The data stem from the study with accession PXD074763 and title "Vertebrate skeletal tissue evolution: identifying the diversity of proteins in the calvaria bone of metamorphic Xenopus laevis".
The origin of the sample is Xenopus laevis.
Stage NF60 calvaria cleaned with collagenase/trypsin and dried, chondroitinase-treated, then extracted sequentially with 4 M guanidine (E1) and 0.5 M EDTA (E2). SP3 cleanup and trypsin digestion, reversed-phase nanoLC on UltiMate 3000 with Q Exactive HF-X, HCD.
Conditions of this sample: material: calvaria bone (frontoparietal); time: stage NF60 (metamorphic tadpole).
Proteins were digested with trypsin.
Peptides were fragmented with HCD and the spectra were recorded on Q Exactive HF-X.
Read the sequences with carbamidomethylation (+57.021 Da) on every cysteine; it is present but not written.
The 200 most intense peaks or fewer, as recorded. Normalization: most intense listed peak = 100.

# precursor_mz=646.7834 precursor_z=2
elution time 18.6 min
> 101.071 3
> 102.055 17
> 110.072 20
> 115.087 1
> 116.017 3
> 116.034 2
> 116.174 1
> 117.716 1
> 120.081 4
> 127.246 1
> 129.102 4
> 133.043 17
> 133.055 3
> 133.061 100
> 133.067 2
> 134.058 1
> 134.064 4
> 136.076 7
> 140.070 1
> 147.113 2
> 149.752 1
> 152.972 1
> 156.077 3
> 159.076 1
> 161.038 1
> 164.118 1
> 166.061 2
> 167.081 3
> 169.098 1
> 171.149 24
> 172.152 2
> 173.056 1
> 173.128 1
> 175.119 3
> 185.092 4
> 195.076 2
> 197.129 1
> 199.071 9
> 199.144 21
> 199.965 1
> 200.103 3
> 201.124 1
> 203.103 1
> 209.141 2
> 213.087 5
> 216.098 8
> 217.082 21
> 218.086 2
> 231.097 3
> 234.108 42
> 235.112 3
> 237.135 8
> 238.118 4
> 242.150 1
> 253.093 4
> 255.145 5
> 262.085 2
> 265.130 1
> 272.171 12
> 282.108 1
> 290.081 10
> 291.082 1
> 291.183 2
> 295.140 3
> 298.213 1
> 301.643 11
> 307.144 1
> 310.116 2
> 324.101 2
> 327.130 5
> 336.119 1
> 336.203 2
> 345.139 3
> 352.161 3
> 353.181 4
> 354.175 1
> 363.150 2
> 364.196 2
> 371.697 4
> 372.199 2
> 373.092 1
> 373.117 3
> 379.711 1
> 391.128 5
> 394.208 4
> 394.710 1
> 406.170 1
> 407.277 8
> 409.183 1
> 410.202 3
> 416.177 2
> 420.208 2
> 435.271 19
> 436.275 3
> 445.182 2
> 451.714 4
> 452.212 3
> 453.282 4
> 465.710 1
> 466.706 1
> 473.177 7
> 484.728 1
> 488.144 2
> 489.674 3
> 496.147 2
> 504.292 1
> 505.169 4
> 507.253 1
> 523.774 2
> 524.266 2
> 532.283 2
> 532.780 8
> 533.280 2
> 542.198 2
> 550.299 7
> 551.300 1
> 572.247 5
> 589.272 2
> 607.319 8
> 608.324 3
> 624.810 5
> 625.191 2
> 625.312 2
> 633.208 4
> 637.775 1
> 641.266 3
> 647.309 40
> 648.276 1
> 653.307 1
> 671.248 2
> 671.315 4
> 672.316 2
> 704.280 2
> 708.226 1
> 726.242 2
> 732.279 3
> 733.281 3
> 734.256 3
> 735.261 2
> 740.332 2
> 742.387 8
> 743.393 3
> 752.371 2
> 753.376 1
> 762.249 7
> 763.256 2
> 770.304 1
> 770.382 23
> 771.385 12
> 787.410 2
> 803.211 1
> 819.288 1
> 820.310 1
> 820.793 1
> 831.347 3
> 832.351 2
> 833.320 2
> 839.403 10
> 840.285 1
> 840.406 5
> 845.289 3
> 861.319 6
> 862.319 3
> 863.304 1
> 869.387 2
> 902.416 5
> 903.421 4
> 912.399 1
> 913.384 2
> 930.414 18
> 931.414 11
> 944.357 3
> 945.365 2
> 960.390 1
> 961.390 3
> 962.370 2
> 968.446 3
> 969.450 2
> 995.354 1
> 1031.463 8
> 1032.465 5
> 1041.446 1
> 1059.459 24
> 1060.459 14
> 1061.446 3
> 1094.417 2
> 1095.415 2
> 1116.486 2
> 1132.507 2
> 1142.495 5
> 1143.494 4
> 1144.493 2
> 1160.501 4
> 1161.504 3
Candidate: VVVHN[Deamidated]GYCETN
How sure: 99%
Chemical formula: C54H81N15O20S
Precursor mass error: +1.5 ppm
Matched intensity: 64%
Cleavages seen: 9 of 10
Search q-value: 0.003
Stretches of unproven order: none
Fragment assignments:
| m/z | ion |
|---|---|
| 102.06 | immonium E |
| 110.07 | immonium H |
| 116.03 | y(1)-NH3 |
| 133.04 | immonium C(cam) |
| 133.06 | y(1) |
| 134.06 | y(1) isotope |
| 136.08 | immonium Y |
| 171.15 | a(2) |
| 172.15 | a(2) isotope |
| 173.06 | int N[Deamidated]G |
| 199.14 | b(2) |
| 203.10 | int ET-CO |
| 209.14 | int VH-CO |
| 213.09 | int ET-H2O |
| 216.10 | y(2)-H2O |
| 217.08 | y(2)-NH3 |
| 218.09 | y(2)-NH3 isotope |
| 231.10 | int ET |
| 234.11 | y(2) |
| 235.11 | y(2) isotope |
| 237.14 | int VH |
| 253.09 | int HN[Deamidated] |
| 262.09 | int CE-CO |
| 290.08 | int CE |
| 291.08 | int CE isotope |
| 298.21 | b(3) |
| 310.12 | int HN[Deamidated]G |
| 324.10 | int YC |
| 336.12 | int N[Deamidated]GY |
| 336.20 | int VVH |
| 345.14 | y(3)-H2O |
| 352.16 | int VHN[Deamidated] |
| 363.15 | y(3) |
| 373.12 | int CET-H2O |
| 391.13 | int CET |
| 407.28 | a(4) |
| 409.18 | int VHN[Deamidated]G |
| 435.27 | b(4) |
| 436.28 | b(4) isotope |
| 465.71 | b(8)^2+ |
| 473.18 | int HN[Deamidated]GY |
| 496.15 | int N[Deamidated]GYC |
| 505.17 | y(4)-H2O |
| 532.28 | b(5)-H2O |
| 550.30 | b(5) |
| 551.30 | b(5) isotope |
| 572.25 | b(10)-NH3^2+ |
| 607.32 | b(6) |
| 608.32 | b(6) isotope |
| 637.78 | parent-H2O^2+ |
| 726.24 | y(6)-NH3 |
| 742.39 | a(7) |
| 743.39 | a(7) isotope |
| 752.37 | b(7)-H2O |
| 753.38 | b(7)-H2O isotope |
| 770.38 | b(7) |
| 771.39 | b(7) isotope |
| 840.29 | y(7)-H2O |
| 902.42 | a(8) |
| 903.42 | a(8) isotope |
| 912.40 | b(8)-H2O |
| 913.38 | b(8)-NH3 |
| 930.41 | b(8) |
| 931.41 | b(8) isotope |
| 995.35 | y(8) |
| 1031.46 | a(9) |
| 1032.47 | a(9) isotope |
| 1041.45 | b(9)-H2O |
| 1059.46 | b(9) |
| 1060.46 | b(9) isotope |
| 1094.42 | y(9) |
| 1095.42 | y(9) isotope |
| 1132.51 | a(10) |
| 1142.50 | b(10)-H2O |
| 1143.49 | b(10)-H2O isotope |
| 1144.49 | b(10)-H2O 2nd isotope |
| 1160.50 | b(10) |
| 1161.50 | b(10) isotope |